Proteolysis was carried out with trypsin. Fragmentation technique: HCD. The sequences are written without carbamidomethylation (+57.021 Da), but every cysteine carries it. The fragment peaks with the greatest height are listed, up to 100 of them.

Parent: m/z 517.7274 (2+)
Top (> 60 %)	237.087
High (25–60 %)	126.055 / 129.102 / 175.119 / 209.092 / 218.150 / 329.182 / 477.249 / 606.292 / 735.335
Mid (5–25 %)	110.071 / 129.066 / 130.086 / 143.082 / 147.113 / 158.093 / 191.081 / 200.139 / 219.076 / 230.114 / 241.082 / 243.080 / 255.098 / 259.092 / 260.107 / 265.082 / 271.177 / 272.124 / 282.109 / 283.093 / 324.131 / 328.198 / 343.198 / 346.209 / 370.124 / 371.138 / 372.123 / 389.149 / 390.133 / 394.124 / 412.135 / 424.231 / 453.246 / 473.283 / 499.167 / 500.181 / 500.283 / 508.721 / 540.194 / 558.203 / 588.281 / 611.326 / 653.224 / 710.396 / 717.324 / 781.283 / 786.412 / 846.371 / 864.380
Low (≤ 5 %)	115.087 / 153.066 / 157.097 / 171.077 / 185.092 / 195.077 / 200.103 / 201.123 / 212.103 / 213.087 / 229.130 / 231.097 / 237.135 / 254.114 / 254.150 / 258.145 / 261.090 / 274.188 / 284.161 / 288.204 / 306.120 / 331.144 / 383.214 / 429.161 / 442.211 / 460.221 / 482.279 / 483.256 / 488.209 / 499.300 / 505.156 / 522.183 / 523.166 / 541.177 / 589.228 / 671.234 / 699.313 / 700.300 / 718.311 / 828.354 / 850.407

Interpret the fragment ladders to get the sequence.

For precursor m/z 517.7274 and charge 2+: neutral mass 1033.440 Da.

Reading the y ions from the C-terminus, with water plus a proton (19.018) as the start:
y1 147.113: +128.095 = K
y2 218.150: +71.037 = A
y3 346.209: +128.059 = Q
y4 477.249: +131.040 = M
y5 606.292: +129.043 = E
y6 735.335: +129.043 = E
y7 864.380: +129.045 = E
Whole peptide (MH+) minus the last y ion: 170.07 = Q with the terminal +42.01

b series, N-terminal end first, starting from the mass of a proton (1.007):
b1 171.077: +170.070 = Q with the terminal +42.01
b3 429.161: +258.084 = a gap consistent with E + E
b4 558.203: +129.042 = E

The matching peptide is (+42.01)-QEEEMQAK; 1033.439 Da is its calculated mass.

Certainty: secure
Assignments:
- y1-H2O, 129.102
- y1-NH3, 130.086
- a1, 143.082
- y1, 147.113
- b1, 171.077
- y2-H2O, 200.139
- y2-NH3, 201.123
- y2, 218.150
- a2, 272.124
- b2-H2O, 282.109
- b2-NH3, 283.093
- y3-H2O, 328.198
- y3-NH3, 329.182
- internal MQA, 331.144
- y3, 346.209
- internal EMQ-H2O, 371.138
- internal EEM-H2O, 372.123
- internal EMQ, 389.149
- internal EEM, 390.133
- b3-NH3, 412.135
- b3, 429.161
- y4-NH3, 460.221
- y4, 477.249
- prec-H2O++, 508.721
- b4-H2O, 540.194
- b4-NH3, 541.177
- b4, 558.203
- y5-H2O, 588.281
- y5, 606.292
- b5-H2O, 671.234
- y6-H2O, 717.324
- y6-NH3, 718.311
- y6, 735.335
- y7-H2O, 846.371
- y7, 864.380